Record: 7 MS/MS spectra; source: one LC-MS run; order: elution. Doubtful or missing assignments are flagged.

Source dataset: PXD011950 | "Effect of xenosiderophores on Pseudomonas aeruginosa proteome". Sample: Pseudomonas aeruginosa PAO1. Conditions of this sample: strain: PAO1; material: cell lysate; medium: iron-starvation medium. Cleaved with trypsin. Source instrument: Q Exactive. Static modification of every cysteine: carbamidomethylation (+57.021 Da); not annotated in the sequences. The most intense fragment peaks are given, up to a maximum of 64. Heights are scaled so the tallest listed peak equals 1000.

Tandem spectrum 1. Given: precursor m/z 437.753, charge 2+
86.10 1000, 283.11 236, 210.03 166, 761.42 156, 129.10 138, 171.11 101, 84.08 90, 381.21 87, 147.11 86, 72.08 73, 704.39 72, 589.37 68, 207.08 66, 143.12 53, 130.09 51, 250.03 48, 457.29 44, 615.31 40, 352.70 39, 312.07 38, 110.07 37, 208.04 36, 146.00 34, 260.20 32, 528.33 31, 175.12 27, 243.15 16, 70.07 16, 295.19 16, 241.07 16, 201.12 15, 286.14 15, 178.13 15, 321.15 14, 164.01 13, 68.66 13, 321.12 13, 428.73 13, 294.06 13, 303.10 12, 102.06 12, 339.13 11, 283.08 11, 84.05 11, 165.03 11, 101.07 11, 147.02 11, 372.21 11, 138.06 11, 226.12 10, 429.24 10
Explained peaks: 147.11 y1 +K, 260.20 y2 +L, 589.37 y5 +SNK, 295.19 y5^2, 704.39 y6 +D, 352.70 y6^2, 761.42 y7 +G, 381.21 y7^2, 171.11 b2 +LG, 286.14 b3 +D, 615.31 b6 +SNK, 129.10 y1-H2O, 130.09 y1-NH3, 372.21 y7-H2O^2, 143.12 a2, 429.24 p-NH3^2, 243.15 internal NK, 84.08 Imm-K-NH3, 86.10 Imm-L/I
Sequences that fit:
1) LGDSNKLK: 0.99
Calculated monoisotopic mass: 873.4920 Da
Share of listed intensity explained: 66%
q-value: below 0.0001
Organism: Pseudomonas aeruginosa
Observed mass: 873.491 Da
Stretches of unproven order: S4-K6

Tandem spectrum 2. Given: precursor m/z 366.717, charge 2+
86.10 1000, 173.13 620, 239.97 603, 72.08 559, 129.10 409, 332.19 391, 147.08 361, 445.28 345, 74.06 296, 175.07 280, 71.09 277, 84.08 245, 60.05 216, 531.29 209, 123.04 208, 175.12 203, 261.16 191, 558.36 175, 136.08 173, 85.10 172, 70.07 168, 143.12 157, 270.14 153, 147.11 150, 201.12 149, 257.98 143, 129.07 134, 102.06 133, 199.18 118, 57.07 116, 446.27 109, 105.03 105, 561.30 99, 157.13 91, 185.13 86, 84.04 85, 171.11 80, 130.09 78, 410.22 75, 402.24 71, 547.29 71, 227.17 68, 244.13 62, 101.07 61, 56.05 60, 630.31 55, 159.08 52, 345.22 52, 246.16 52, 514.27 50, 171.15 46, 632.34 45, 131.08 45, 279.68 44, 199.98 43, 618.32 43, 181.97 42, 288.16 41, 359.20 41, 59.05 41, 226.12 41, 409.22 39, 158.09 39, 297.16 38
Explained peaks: 147.11 y1 +K, 261.16 y2 +N, 332.19 y3 +A, 445.28 y4 +I, 558.36 y5 +L, 279.68 y5^2, 175.07 b2 +SS, 288.16 b3 +L, 129.10 y1-H2O, 130.09 y1-NH3, 244.13 y2-NH3, 270.14 b3-H2O, 60.05 a1, 147.08 a2, 84.08 Imm-K-NH3, 86.10 Imm-L/I
Sequences that fit:
1) SSLIANK: 0.99
Calculated monoisotopic mass: 731.4178 Da
Share of listed intensity explained: 40%
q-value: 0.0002
Organism: Pseudomonas aeruginosa
Observed mass: 731.419 Da
Stretches of unproven order: none

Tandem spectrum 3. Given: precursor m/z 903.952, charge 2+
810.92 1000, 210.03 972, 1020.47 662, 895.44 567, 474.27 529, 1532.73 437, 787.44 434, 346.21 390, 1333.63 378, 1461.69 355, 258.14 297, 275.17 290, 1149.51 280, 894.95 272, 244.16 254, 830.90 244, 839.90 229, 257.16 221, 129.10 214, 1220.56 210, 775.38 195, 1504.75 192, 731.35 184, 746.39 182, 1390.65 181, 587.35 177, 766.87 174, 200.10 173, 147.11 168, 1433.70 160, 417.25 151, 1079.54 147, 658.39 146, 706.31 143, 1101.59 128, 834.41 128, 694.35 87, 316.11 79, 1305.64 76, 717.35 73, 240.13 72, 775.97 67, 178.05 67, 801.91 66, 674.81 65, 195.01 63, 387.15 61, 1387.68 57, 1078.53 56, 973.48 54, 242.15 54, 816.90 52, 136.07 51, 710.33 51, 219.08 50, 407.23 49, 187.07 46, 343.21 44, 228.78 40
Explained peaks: 147.11 y1 +K, 275.17 y2 +Q, 346.21 y3 +A, 417.25 y4 +A, 474.27 y5 +G, 587.35 y6 +L, 658.39 y7 +A, 787.44 y8 +E, 973.48 y10 +AD, 1101.59 y11 +K, 746.39 y14^2 +AYR, 810.92 y15^2 +E, 187.07 b2 +AD, 316.11 b3 +E, 387.15 b4 +A, 706.31 b6 +YR, 834.41 b7 +K, 1020.47 b9 +AD, 1149.51 b10 +E, 1220.56 b11 +A, 1333.63 b12 +L, 1390.65 b13 +G, 1461.69 b14 +A, 731.35 b14^2, 1532.73 b15 +A, 766.87 b15^2, 830.90 b16^2 +Q, 129.10 y1-H2O, 257.16 y2-H2O, 258.14 y2-NH3, 801.91 y15-H2O^2, 1305.64 a12, 1433.70 a14, 1504.75 a15, 894.95 p-H2O^2, 895.44 p-NH3^2, 200.10 internal AQ, 242.15 internal ALG, 136.07 Imm-Y
Sequences that fit:
1) ADEAYRKADEALGAAQK: 0.99
Calculated monoisotopic mass: 1805.8908 Da
Share of listed intensity explained: 78%
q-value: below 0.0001
Organism: Pseudomonas aeruginosa
Observed mass: 1805.889 Da
Stretches of unproven order: A1-D2, Y5-R6, A8-D9

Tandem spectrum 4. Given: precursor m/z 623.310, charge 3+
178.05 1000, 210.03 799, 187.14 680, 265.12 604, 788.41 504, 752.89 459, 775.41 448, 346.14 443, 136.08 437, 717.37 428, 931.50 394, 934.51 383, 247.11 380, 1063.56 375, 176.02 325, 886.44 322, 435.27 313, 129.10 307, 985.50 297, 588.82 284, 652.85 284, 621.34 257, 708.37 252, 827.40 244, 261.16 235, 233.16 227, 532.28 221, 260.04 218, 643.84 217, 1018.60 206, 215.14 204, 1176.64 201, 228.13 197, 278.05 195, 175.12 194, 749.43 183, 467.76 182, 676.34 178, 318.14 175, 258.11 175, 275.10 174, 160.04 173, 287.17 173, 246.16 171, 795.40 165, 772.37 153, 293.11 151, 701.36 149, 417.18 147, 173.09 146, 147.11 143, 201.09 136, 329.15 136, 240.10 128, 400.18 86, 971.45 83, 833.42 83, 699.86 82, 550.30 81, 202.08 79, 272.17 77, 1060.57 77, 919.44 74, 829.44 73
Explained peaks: 175.12 y1 +R, 435.27 y3 +FI, 550.30 y4 +D, 621.34 y5 +A, 749.43 y6 +K, 934.51 y8 +GQ, 467.76 y8^2, 1063.56 y9 +E, 532.28 y9^2, 1176.64 y10 +I, 588.82 y10^2, 652.85 y11^2 +Q, 717.37 y12^2 +E, 752.89 y13^2 +A, 788.41 y14^2 +A, 293.11 b2 +EY, 643.84 y11-H2O^2, 708.37 y12-H2O^2, 275.10 b2-H2O, 346.14 b3-H2O, 417.18 b4-H2O, 265.12 a2, 173.09 internal AE-CO, 201.09 internal AE, 233.16 internal FI-CO, 240.10 internal EQ-H2O, 258.11 internal EQ, 261.16 internal FI, 329.15 internal AEQ, 400.18 internal AAEQ, 136.08 Imm-Y
Sequences that fit:
1) EYAAEQIEGQKADFIR: 0.99
Calculated monoisotopic mass: 1866.9112 Da
Share of listed intensity explained: 49%
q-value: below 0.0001
Organism: Pseudomonas aeruginosa
Observed mass: 1866.908 Da
Stretches of unproven order: E1-Y2, G9-Q10, F14-I15

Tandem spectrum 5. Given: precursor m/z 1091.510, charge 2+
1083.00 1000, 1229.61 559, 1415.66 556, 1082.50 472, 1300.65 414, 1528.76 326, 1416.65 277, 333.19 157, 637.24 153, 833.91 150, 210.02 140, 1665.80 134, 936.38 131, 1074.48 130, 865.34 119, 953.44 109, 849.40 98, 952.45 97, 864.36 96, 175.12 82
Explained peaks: 175.12 y1 +R, 333.19 y3 +SA, 1229.61 y11, 1300.65 y12 +A, 1415.66 y13 +D, 1528.76 y14 +I, 1665.80 y15 +H, 953.44 y18-NH3^2, 637.24 b6-NH3, 864.36 b8-H2O, 865.34 b8-NH3, 936.38 b9-NH3, 1082.50 p-H2O^2, 1083.00 p-NH3^2
Sequences that fit:
1) QMGAEHIDAPVDEIVEDSAR: 0.90
Calculated monoisotopic mass: 2181.0008 Da
Share of listed intensity explained: 83%
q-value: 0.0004
Organism: Pseudomonas aeruginosa
Observed mass: 2181.005 Da
Stretches of unproven order: Q1-E5, P10-D17, S18-A19

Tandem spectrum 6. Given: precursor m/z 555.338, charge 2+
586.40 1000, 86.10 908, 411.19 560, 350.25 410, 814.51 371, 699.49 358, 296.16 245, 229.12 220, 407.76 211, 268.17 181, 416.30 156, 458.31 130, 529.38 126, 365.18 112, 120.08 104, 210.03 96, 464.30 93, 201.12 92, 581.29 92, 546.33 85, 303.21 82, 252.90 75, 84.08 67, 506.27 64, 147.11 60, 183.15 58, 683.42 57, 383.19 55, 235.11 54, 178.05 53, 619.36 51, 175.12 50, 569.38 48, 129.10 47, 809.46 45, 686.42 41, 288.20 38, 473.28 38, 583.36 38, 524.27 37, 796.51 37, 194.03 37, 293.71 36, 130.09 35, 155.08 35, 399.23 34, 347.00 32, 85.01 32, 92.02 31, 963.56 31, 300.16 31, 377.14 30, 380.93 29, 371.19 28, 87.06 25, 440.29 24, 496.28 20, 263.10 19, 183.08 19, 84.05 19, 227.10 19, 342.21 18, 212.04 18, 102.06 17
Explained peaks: 147.11 y1 +K, 303.21 y2 +R, 416.30 y3 +L, 529.38 y4 +L, 586.40 y5 +G, 293.71 y5^2, 699.49 y6 +L, 350.25 y6^2, 814.51 y7 +D, 407.76 y7^2, 464.30 y8^2 +I, 183.08 b2 +[-17.0265]-QA, 296.16 b3 +I, 411.19 b4 +D, 524.27 b5 +L, 581.29 b6 +G, 963.56 b9 +LLR, 129.10 y1-H2O, 130.09 y1-NH3, 569.38 y5-NH3, 473.28 b9-H2O^2, 84.05 a1, 155.08 a2, 268.17 a3, 383.19 a4, 496.28 a5, 546.33 p-H2O^2, 201.12 internal ID-CO, 229.12 internal ID, 300.16 internal AID, 399.23 internal IDLG, 84.08 Imm-K-NH3, 86.10 Imm-L/I
Sequences that fit:
1) [-17.0265]-QAIDLGLLRK: 0.50
2) [-17.0265]-QALDLGLLRK: 0.50
Leucine and isoleucine cannot be told apart here.
Observed mass: 1108.661 Da

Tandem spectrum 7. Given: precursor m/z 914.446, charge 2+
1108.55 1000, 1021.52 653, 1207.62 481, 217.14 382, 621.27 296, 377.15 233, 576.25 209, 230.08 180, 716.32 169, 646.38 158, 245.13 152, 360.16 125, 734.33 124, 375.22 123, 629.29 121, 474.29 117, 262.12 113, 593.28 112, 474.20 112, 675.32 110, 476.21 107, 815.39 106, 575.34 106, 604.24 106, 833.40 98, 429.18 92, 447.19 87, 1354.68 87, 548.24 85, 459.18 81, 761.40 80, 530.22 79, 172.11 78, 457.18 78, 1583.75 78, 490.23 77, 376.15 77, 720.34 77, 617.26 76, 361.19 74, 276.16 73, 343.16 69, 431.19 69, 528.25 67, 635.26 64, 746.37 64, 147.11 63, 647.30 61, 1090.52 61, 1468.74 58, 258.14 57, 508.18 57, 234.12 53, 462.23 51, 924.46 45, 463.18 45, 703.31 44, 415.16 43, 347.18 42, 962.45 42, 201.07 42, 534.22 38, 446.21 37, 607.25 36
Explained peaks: 147.11 y1 +K, 276.16 y2 +E, 375.22 y3 +V, 474.29 y4 +V, 575.34 y5 +T, 646.38 y6 +A, 761.40 y7 +D, 924.46 y8 +Y, 1021.52 y9 +P, 1108.55 y10 +S, 1207.62 y11 +V, 1354.68 y12 +F, 1468.74 y13 +N, 1583.75 y14 +D, 245.13 b2 +ML, 360.16 b3 +D, 474.20 b4 +N, 621.27 b5 +F, 720.34 b6 +V, 258.14 y2-H2O, 457.18 b4-NH3, 604.24 b5-NH3, 703.31 b6-NH3, 217.14 a2, 446.21 a4, 593.28 a5, 230.08 internal DN, 234.12 internal NF-CO, 262.12 internal NF, 343.16 internal LDN, 376.15 internal PYD, 377.15 internal DNF, 447.19 internal PYDA, 463.18 internal SPYD, 476.21 internal DNFV, 490.23 internal LDNF, 548.24 internal PYDAT
Sequences that fit:
1) MLDNFVSPYDATVVEK: 0.99
Calculated monoisotopic mass: 1826.8761 Da
Share of listed intensity explained: 73%
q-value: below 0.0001
Organism: Pseudomonas aeruginosa
Observed mass: 1826.877 Da
Stretches of unproven order: M1-L2